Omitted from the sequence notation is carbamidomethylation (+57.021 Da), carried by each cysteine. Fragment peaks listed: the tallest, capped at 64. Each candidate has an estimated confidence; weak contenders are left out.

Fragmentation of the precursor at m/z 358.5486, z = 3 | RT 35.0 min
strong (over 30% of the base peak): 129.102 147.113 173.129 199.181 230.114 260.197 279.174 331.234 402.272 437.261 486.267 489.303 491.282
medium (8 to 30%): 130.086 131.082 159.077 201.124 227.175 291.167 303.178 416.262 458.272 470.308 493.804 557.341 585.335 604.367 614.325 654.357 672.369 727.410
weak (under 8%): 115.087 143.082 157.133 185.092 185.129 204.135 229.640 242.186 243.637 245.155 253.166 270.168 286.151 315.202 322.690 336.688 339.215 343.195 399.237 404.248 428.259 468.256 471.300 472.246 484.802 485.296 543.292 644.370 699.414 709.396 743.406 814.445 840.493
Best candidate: SLREVSAALK (99%)
PTMs: none; Elemental formula: C46H84N14O15; Monoisotopic mass: 1072.6241 Da; Error: -0.1 ppm; Organism: Homo sapiens; Order not shown by the fragments: R3-E4
Fragment matches:
* 173.129 = a_2
* 489.303 = y_5
* 486.267 = b_4
* 147.113 = y_1
* 402.272 = y_4
* 331.234 = y_3
* 260.197 = y_2
* 230.114 = int(SAA)
* 437.261 = y_8²⁺
* 129.102 = y_1-H2O
* 585.335 = b_5
* 130.086 = y_1-NH3
* 458.272 = a_4
* 557.341 = a_5
* 493.804 = y_9²⁺
* 159.077 = int(SA)
* 654.357 = b_6-H2O
* 131.082 = int(SA-CO)
* 201.124 = b_2
* 672.369 = b_6
* 428.259 = y_8-H2O²⁺
* 243.637 = b_4²⁺
* 242.186 = y_2-H2O
* 468.256 = b_4-H2O
* 743.406 = b_7
* 157.133 = int(AL-CO)
* 484.802 = y_9-H2O²⁺
* 286.151 = int(RE)
* 339.215 = b_3-H2O
* 343.195 = int(SAAL)
* 143.082 = int(AA)
* 115.087 = int(AA-CO)
* 185.129 = int(AL)
* 245.155 = y_5²⁺
* 336.688 = b_6²⁺
* 399.237 = int(LRE)
* 814.445 = b_8
* 644.370 = a_6

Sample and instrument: The sample was taken from Homo sapiens. The digest was prepared with trypsin. Fragmentation = HCD.